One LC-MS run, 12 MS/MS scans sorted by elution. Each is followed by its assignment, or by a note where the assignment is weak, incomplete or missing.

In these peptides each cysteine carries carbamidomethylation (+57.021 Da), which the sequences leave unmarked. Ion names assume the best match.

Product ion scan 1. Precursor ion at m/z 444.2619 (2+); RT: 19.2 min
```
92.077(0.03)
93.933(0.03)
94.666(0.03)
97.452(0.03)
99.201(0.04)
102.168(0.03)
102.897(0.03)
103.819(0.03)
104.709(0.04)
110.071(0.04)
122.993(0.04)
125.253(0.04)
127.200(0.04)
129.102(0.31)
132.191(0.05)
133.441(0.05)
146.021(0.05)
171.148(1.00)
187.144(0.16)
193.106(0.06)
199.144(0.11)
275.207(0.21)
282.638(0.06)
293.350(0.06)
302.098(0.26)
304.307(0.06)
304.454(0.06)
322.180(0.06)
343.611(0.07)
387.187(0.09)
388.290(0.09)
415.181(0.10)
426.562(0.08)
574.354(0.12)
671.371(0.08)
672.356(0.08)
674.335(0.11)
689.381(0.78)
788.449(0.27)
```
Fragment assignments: no ion series assigned
Match: no reliable match

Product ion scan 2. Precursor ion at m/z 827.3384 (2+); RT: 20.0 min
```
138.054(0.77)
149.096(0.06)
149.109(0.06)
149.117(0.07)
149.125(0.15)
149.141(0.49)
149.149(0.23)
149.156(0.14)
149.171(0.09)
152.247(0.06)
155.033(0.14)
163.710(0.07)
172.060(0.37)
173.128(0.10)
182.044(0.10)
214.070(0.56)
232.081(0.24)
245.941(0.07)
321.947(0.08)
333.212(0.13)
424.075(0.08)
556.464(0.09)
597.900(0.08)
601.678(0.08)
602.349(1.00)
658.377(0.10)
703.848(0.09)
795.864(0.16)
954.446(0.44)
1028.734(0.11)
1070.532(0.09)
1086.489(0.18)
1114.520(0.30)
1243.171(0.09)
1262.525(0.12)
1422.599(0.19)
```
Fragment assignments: no ion series assigned
Match: unassigned

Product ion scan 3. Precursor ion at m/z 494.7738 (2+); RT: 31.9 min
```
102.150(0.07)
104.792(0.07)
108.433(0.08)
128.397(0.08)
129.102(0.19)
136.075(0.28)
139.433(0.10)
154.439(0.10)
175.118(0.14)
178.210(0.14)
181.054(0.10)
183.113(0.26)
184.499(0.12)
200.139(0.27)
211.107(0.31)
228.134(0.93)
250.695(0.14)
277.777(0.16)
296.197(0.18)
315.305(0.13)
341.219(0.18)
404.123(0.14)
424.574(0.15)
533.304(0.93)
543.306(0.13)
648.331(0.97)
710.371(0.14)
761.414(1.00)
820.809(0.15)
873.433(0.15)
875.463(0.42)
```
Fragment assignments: 129.102: y1-18 | 200.139: a2 | 211.107: b2-17 | 228.134: b2 | 341.219: b3 | 648.331: y6 | 761.414: y7 | 875.463: y8
Match: LNIGKSNDK
Match confidence: 0.70

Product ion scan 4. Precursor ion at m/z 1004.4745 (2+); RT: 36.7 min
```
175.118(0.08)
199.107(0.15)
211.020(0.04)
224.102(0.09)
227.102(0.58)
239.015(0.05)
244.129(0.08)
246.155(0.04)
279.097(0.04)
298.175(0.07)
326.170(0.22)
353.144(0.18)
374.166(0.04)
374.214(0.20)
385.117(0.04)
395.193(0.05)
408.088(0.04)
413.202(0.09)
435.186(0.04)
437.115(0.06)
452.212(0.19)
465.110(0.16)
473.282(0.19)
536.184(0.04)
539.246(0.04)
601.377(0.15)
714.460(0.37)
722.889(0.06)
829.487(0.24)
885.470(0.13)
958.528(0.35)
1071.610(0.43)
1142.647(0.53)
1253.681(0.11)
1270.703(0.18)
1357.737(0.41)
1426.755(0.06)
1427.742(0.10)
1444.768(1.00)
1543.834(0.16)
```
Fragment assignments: no ion series assigned
Match: not identified

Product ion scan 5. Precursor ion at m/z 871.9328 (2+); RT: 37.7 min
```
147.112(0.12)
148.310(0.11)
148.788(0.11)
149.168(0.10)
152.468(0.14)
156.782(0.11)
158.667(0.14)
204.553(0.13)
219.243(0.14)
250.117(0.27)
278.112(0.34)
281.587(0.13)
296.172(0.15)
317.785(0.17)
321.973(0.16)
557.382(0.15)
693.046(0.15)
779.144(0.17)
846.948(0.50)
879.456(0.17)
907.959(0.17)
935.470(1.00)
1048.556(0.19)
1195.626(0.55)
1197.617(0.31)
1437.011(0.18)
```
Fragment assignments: 147.112: y1 | 250.117: a2 | 278.112: b2 | 935.470: y7 | 1048.556: y8 | 1195.626: y9
Match: NYNGVFLPGYREWK
Match confidence: 0.90
Calculated monoisotopic mass: 1741.8576 Da | Share of listed intensity explained: 42% | Cleavages seen: 5 of 13 | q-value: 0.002 | Stretches of unproven order: N1-Y2, N3-V5, P8-W13

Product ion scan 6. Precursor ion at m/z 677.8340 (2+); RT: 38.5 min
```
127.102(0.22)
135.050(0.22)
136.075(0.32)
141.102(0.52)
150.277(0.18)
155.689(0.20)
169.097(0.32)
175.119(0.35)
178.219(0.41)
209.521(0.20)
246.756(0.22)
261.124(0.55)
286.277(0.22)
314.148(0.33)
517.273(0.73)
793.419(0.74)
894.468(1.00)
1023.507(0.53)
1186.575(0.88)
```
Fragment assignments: no ion series assigned
Match: no peptide assigned

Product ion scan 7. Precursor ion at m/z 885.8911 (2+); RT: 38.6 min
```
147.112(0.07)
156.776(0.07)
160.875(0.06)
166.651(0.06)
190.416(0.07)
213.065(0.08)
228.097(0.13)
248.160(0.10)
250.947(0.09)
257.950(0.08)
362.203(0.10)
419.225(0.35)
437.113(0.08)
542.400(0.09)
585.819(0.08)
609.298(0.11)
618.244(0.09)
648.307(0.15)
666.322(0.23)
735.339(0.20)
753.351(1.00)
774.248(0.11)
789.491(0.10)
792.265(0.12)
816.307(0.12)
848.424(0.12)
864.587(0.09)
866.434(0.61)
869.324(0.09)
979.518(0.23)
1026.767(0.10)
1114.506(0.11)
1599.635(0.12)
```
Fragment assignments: no ion series assigned
Match: unassigned

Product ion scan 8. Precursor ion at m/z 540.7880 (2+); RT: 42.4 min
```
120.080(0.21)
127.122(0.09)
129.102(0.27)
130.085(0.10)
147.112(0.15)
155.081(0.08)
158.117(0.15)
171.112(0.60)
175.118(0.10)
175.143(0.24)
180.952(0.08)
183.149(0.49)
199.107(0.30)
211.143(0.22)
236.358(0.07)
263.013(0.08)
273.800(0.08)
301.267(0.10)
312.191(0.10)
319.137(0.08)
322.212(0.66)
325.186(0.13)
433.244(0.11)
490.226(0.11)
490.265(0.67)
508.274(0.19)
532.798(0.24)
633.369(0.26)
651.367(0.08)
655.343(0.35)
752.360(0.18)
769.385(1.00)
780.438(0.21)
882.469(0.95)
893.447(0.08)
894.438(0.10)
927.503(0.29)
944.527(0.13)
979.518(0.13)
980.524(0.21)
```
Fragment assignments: no ion series assigned
Match: not identified

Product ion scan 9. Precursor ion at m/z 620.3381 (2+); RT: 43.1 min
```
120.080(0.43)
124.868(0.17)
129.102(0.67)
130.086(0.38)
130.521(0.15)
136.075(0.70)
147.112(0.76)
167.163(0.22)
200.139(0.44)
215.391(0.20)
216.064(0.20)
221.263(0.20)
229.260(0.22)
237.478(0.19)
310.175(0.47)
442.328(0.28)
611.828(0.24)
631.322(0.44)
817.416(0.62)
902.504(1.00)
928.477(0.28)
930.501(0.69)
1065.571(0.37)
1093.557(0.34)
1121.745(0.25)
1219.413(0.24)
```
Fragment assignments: no ion series assigned
Match: unidentified

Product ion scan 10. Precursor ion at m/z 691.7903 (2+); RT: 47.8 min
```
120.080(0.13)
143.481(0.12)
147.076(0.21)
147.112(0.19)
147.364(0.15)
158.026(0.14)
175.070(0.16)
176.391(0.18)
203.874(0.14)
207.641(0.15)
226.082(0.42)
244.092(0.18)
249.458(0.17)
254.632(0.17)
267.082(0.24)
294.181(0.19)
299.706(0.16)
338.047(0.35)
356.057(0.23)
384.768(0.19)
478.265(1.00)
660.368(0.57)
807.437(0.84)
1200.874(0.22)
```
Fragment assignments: no ion series assigned
Match: no reliable match

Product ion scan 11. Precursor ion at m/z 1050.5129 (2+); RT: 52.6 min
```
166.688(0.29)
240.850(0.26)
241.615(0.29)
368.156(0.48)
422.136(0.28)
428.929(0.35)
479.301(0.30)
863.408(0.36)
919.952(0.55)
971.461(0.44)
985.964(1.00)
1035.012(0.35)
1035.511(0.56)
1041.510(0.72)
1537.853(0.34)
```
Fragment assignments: no ion series assigned
Match: unassigned

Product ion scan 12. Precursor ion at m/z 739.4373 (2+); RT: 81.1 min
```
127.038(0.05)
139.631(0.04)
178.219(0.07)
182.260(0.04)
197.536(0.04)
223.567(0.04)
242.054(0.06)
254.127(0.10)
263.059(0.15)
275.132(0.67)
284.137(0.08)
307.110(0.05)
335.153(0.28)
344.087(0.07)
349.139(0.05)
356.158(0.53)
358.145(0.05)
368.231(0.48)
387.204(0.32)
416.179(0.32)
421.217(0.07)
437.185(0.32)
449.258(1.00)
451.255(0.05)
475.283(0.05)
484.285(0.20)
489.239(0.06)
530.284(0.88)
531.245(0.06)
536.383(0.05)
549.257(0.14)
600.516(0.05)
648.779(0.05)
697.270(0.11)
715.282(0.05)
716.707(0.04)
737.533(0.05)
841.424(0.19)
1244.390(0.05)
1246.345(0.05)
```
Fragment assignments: no ion series assigned
Match: unassigned

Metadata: organism=Flavobacterium johnsoniae UW101. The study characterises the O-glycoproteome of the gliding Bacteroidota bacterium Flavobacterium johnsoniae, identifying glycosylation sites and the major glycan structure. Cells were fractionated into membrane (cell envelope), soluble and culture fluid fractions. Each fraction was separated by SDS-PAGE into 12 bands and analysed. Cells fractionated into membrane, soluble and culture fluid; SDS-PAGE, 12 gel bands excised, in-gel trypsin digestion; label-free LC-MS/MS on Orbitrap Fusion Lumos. Sample details: strain: UW101; extract: SDS-PAGE gel bands, trypsin digest. The digest was prepared with trypsin. Acquired on Orbitrap Fusion Lumos.